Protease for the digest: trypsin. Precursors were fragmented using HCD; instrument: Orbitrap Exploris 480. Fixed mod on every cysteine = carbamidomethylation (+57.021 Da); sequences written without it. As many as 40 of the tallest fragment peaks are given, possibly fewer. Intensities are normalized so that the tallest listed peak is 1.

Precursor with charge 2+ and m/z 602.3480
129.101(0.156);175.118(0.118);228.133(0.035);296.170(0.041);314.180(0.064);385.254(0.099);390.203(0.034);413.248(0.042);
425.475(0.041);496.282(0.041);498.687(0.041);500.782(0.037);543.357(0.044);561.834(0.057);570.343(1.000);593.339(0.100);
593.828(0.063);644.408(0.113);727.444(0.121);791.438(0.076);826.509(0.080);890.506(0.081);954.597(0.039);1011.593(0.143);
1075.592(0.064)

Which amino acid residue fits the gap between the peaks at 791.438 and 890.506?
Here the gap is 99.068, a match for valine (V) with its residue mass of 99.068.

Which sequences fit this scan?
KGQVM[Oxidation]TAVVVR (99%)

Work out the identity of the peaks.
{"y1+": 175.118, "b3-H2O+": 296.170, "b3+": 314.180, "a4+": 385.254, "b4+": 413.248, "b5-CH4SO+": 496.282, "y9-H2O++": 500.782, "y5+": 543.357, "p-CH4SO++": 570.343, "p-H2O++": 593.339, "p-NH3++": 593.828, "y6+": 644.408, "y7-CH4SO+": 727.444, "y7+": 791.438, "y8-CH4SO+": 826.509, "y8+": 890.506, "y10-CH4SO+": 1011.593, "y10+": 1075.592}

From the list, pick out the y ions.
y1, y5, y6, y7, y8 and y10.

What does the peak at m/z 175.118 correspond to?
m/z 175.118 is identified as y1+, representing the last residue (R), charge 1+.

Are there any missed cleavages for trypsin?
1, on the C-terminal side of K1.